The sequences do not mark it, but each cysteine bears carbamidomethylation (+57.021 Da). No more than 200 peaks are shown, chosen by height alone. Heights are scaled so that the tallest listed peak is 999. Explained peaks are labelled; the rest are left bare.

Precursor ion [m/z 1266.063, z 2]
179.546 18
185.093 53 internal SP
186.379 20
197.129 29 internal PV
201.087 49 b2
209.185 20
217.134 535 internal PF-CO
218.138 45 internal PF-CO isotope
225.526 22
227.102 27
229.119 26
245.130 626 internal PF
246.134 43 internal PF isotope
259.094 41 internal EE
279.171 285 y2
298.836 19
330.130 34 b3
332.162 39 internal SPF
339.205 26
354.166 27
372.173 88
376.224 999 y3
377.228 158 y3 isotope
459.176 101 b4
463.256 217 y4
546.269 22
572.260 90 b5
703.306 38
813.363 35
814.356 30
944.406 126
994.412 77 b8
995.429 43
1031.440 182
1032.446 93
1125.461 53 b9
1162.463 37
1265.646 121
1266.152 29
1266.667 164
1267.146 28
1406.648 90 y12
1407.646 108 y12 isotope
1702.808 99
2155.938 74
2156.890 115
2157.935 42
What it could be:
1) AEEELMQYMPVKDEEDMSPFL - 0.99
Theoretical neutral mass: 2530.0954 Da | Bonds covered: 9 of 20 | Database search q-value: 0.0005 | Species: Nematostella vectensis | Precursor neutral mass: 2530.111 Da

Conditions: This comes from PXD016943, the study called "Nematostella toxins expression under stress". Source species: Nematostella vectensis. Experimental condition: material: whole polyps (3 females pooled); strain: North Carolina population; treatment: control (20 °C, normal conditions). The proteins had been digested by trypsin. Instrument and fragmentation method: Q Exactive, HCD.